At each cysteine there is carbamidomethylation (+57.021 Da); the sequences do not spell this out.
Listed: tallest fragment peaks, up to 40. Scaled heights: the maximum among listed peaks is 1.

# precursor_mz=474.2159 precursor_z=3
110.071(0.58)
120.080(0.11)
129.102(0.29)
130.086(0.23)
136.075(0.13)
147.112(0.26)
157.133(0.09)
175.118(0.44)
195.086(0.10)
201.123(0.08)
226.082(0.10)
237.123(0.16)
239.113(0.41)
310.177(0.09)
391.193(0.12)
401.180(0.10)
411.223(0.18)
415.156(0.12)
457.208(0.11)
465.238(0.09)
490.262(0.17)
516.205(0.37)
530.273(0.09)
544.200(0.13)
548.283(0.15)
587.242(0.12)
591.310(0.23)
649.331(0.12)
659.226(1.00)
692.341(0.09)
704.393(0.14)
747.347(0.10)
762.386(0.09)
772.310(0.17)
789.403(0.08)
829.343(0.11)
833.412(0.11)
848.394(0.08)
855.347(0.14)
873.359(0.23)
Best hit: [Formyl]-DDREDITHTYK, good
Molecular formula: C59H89N17O24
Calculated monoisotopic mass: 1419.6266 Da
Explained intensity: 64%
Backbone bonds with an ion: 8 of 10
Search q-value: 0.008
Protein match: Protein-glutamine gamma-glutamyltransferase 2 (Tgm2, P21981)
Residues: 434-444
Species: Mus musculus
Stretches of unproven order: D1-R3
Fragment assignments: 110.071: immonium H; 129.102: y1-H2O+; 130.086: y1-NH3+; 136.075: immonium Y; 147.112: y1+; 239.113: int(TH); 310.177: y2+; 401.180: int(DRE); 411.223: y3+; 415.156: b3+; 516.205: a4+; 530.273: y4-H2O+; 544.200: b4+; 548.283: y4+; 649.331: y5+; 659.226: b5+; 772.310: b6+; 855.347: b7-H2O+; 873.359: b7+

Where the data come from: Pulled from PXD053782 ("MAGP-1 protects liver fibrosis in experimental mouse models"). Sample: Mus musculus. The sample: material: liver extracellular matrix scaffold; genotype: wild type (Mfap2+/+ littermate); treatment: carbon tetrachloride (CCl4) injection; time: 8 weeks of CCl4; extract: decellularized insoluble matrix, in-solution digest. Digested with trypsin. Fragment spectra were generated by HCD and measured on LTQ Orbitrap Elite.